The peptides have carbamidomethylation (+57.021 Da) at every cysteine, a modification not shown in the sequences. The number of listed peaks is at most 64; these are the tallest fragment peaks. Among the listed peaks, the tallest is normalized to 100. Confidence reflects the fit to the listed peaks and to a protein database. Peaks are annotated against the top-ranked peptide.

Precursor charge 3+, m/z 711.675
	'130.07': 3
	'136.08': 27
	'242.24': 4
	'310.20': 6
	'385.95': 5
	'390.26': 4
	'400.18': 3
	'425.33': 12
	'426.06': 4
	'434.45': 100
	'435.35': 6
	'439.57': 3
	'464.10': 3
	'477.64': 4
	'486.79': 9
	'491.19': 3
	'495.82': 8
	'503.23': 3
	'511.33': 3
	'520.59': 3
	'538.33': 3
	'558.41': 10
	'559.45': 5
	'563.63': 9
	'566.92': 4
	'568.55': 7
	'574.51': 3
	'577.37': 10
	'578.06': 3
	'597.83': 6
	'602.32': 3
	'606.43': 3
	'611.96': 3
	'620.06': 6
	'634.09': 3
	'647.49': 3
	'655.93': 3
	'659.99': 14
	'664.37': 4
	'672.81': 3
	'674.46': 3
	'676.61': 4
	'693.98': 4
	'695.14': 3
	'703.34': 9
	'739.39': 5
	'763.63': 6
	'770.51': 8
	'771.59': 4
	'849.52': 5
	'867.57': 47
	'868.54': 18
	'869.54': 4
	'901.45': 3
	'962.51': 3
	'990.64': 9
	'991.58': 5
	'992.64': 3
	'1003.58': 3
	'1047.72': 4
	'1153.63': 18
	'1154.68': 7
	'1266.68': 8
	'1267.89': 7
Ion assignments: 390.26 [y3], 558.41 [y5], 770.51 [y7], 385.95 [y7 2+], 867.57 [y8], 434.45 [y8 2+], 990.64 [b10], 1153.63 [b11], 577.37 [b11 2+], 1266.68 [b12], 849.52 [y8-H2O], 563.63 [y10-H2O 2+], 901.45 [b9-H2O], 486.79 [b10-H2O 2+], 136.08 [immonium Y], 771.59 [y7 M+1], 868.54 [y8 M+1], 991.58 [b10 M+1], 1154.68 [b11 M+1]
Sequences that fit: {"DTEERGGSSAYIPPDPAKDK": 0.90}
Formula: C90H141N25O35; Share of listed intensity explained: 60%; Cleavages seen: 6 of 19; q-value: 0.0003; Protein's organism: Methylorubrum extorquens; Neutral mass: 2132.003 Da

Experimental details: Organism(s): Methylorubrum extorquens PA1. Experimental condition: strain: PA1; material: bacterial cells. The proteins had been digested by trypsin. Precursors were fragmented using HCD; instrument: Orbitrap Fusion. Fragments were measured at unit resolution, so match them within 0.5 m/z.